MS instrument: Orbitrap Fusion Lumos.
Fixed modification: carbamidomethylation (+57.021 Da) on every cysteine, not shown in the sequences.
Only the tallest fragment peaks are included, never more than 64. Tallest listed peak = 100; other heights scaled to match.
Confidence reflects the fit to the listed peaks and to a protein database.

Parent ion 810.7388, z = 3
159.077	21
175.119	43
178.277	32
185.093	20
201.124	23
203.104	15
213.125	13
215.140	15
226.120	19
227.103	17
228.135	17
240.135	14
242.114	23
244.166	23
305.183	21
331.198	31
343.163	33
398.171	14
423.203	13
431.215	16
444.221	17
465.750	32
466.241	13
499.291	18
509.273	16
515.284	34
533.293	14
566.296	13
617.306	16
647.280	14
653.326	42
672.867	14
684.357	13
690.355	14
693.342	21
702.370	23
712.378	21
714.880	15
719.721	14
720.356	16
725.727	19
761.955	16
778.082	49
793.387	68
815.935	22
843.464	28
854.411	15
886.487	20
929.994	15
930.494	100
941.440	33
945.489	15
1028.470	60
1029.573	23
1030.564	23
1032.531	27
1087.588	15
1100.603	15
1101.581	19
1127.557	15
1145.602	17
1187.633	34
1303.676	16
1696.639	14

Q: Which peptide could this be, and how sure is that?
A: ASTTLDIKDSISAVSSEKVS(ph)PSK (0.98)

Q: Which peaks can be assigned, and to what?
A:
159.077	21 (b2)
175.119	43 (?)
178.277	32 (?)
185.093	20 (PS internal)
201.124	23 (SI internal)
203.104	15 (TT internal)
213.125	13 (?)
215.140	15 (TL internal)
226.120	19 (?)
227.103	17 (?)
228.135	17 (?)
240.135	14 (?)
242.114	23 (b3-H2O)
244.166	23 (?)
305.183	21 (?)
331.198	31 (y3)
343.163	33 (b4-H2O)
398.171	14 (?)
423.203	13 (?)
431.215	16 (TTLD internal)
444.221	17 (?)
465.750	32 (y9-H3PO4(2+))
466.241	13 (?)
499.291	18 (y5-H3PO4)
509.273	16 (?)
515.284	34 (y10-H3PO4(2+))
533.293	14 (?)
566.296	13 (?)
617.306	16 (?)
647.280	14 (?)
653.326	42 (?)
672.867	14 (?)
684.357	13 (b7-H2O)
690.355	14 (?)
693.342	21 (?)
702.370	23 (b7)
712.378	21 (?)
714.880	15 (?)
719.721	14 (?)
720.356	16 (?)
725.727	19 (?)
761.955	16 (?)
778.082	49 (precursor-H3PO4(3+))
793.387	68 (?)
815.935	22 (y16-H3PO4(2+))
843.464	28 (y8-H3PO4)
854.411	15 (y7)
886.487	20 (?)
929.994	15 (y18-H3PO4(2+))
930.494	100 (y9-H3PO4)
941.440	33 (y8)
945.489	15 (b9)
1028.470	60 (y9)
1029.573	23 (y10-H3PO4)
1030.564	23 (y10-H3PO4 M+1)
1032.531	27 (b10)
1087.588	15 (y21-H3PO4(2+))
1100.603	15 (y11-H3PO4)
1101.581	19 (?)
1127.557	15 (y10)
1145.602	17 (b11)
1187.633	34 (y12-H3PO4)
1303.676	16 (b13)
1696.639	14 (?)